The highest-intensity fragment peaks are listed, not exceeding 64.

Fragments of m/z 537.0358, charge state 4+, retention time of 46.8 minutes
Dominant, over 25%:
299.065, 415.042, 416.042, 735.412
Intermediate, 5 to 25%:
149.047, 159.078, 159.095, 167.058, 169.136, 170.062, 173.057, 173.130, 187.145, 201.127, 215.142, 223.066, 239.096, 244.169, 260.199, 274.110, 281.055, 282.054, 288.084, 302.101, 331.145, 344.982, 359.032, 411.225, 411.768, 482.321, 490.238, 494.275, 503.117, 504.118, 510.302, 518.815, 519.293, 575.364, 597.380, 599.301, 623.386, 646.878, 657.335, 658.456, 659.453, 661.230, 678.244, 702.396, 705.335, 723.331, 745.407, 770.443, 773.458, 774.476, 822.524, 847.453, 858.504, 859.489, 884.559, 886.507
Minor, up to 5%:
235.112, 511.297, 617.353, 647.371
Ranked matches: {"GMSADYEEILDVPKPQKPK": "probable"}
Modified residues: none; Precursor error: +14.8 ppm; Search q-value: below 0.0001; Protein match: Zinc finger CCHC domain-containing protein 9 (ZCCHC9, Q8N567); Protein's organism: Homo sapiens; Neutral mass: 2144.114 Da; Order not shown by the fragments: G1-I9, D11-V12, P13-K14, P15-K17, P18-K19
Peak assignments: {"y2": 244.169, "y7^2": 411.768, "y9-NH3^2": 510.302, "y9^2": 518.815, "y10^2": 575.364, "y5": 597.380, "y11-NH3^2": 623.386, "y7": 822.524}

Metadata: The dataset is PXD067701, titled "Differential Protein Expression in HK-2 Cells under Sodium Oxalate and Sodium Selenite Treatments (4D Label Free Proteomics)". The sample material stems from Homo sapiens. Sample details: strain: HK-2; material: cells; treatment: sodium oxalate. Proteins were cut into peptides with trypsin. Acquired on Q Exactive with HCD.